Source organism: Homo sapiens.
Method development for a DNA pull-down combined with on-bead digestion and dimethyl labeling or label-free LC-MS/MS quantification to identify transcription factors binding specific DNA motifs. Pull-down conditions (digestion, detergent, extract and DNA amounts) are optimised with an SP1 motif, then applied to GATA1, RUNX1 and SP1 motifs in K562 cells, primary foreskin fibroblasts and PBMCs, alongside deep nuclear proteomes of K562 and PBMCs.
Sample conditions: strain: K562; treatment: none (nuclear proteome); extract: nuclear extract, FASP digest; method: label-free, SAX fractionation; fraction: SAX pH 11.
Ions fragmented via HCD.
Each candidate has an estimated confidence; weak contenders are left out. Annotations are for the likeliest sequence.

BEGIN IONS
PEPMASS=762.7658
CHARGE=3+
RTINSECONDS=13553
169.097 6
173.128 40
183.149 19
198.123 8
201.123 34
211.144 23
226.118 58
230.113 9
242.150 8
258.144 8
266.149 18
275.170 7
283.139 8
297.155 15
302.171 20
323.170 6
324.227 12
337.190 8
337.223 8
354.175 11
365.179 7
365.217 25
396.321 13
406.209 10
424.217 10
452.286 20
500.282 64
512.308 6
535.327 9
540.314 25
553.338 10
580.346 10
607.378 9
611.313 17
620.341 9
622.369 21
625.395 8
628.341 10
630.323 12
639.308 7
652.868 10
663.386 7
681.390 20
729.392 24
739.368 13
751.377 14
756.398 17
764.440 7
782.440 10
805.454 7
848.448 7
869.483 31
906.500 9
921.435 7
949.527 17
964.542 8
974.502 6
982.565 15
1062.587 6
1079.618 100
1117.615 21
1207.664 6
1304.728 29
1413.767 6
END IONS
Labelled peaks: 173.13 a2, 183.15 int. PL-CO, 198.12 int. QP-CO, 201.12 b2, 211.14 int. PL, 226.12 int. QP, 230.11 int. QT, 242.15 int. LQ, 258.14 y2-NH3, 275.17 y2, 302.17 b3, 323.17 int. PQP, 324.23 int. PLL, 354.18 int. QPQ, 452.29 int. PLLQ, 500.28 y4, 512.31 b5, 540.31 y9²⁺, 580.35 int. PLLQQ, 607.38 b6-H2O, 611.31 y5-NH3, 625.40 b6, 628.34 y5, 652.87 y11²⁺, 681.39 int. PLLQTQ, 739.37 y6-NH3, 756.40 y6, 869.48 y7, 964.54 b9-H2O, 982.57 b9, 1062.59 b10-NH3, 1079.62 b10, 1207.66 b11, 1304.73 b12
Best match: SITPLLQTQPQPLLQQPQQK (almost certain, 99%)
PTMs: none
Monoisotopic mass: 2285.2743 Da
Mass error: +0.5 ppm
Explained intensity: 67%
Bond coverage: 13 of 19
Neutral mass: 2285.276 Da
Order not fixed by the main ion series: S1-I2, P4-L5, Q7-Q9, P17-Q18, Q19-K20